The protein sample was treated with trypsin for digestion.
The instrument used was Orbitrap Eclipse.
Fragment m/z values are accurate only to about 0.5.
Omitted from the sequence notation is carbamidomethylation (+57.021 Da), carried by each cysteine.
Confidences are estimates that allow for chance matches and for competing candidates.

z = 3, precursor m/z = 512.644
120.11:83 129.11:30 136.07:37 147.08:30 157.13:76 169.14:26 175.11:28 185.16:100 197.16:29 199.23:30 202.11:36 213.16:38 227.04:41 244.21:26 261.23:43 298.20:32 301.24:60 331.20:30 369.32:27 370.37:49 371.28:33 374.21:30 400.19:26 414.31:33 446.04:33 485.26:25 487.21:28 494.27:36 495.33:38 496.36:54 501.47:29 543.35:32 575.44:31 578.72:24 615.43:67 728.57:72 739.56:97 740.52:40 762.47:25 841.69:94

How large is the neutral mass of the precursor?
By the relation M = (m/z − 1.00728) × 3, M is 1534.910 Da.

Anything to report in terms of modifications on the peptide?
No reportable modification.

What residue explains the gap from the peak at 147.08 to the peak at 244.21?
The gap equals 97.13 and corresponds to proline (P), which has a residue mass of 97.05.

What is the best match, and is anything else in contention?
  SNVLVGNLPVLVSPK	confident, 99%

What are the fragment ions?
147.08 is y1, 244.21 is y2, 331.20 is y3, 543.35 is y5, 739.56 is y7, 370.37 is y7++, 202.11 is b2, 301.24 is b3, 414.31 is b4, 129.11 is y1-H2O, 495.33 is b5-H2O, 496.36 is b5-NH3, 485.26 is a5, 740.52 is y7 isotope

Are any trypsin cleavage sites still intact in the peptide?
It has none.

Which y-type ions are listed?
y1, y2, y3, y5 and y7.

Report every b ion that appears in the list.
b2, b3 and b4.

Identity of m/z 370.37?
m/z 370.37: y7++, the last 7 residues (PVLVSPK), charge 2+.